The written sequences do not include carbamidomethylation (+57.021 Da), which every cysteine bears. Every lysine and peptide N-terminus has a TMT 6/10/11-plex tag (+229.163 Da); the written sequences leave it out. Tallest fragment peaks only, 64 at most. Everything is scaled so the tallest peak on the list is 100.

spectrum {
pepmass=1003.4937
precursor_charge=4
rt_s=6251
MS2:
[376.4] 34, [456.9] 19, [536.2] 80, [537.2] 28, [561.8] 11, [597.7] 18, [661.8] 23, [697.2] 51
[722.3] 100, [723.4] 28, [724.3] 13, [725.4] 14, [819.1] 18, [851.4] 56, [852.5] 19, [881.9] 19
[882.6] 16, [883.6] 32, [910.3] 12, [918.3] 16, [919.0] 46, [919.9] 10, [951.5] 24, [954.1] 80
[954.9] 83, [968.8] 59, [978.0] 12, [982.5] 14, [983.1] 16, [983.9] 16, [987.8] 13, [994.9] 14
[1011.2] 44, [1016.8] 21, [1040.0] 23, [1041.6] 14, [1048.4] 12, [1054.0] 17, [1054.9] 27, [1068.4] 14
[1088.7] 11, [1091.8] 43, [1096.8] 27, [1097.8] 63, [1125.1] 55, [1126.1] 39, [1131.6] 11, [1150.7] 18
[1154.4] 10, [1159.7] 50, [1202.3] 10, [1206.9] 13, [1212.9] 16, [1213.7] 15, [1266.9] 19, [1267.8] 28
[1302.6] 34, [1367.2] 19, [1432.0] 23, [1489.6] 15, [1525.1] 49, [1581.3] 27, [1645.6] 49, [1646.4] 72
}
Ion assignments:
y1	376.4
y2	536.2
y3	722.3
y4	851.4
y7	1150.7
y13++	881.9
y20++	1088.7
b6++	456.9
b8++	561.8
b12++	697.2
b13++	725.4
b18++	954.1
b19++	982.5
b20++	1011.2
b21++	1040.0
b22++	1068.4
b23++	1096.8
b24++	1125.1
b26++	1202.3
b27++	1266.9
b28++	1302.6
b34++	1645.6
y2 13C	537.2
y3 13C	723.4
y4 13C	852.5
Match: VLNAERPLAGAAGGEEAAGGGGGGPGEAEEDALEWCK
Match probability: 0.99
Modifications: only the fixed ones
Formula: C164[13C]8H270N46[15N]2O60S
Calculated mass: 4009.9482 Da
Mass error: -0.6 ppm
Explained intensity: 46%
Cleavages seen: 20 of 36
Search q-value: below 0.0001
Taxon: Mus musculus
Observed mass: 4009.946 Da

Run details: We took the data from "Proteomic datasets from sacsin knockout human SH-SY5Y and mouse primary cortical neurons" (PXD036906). Species: Mus musculus. Digestion protease: trypsin. Fragmentation = CID. The fragment scans are low resolution (about ±0.5 m/z).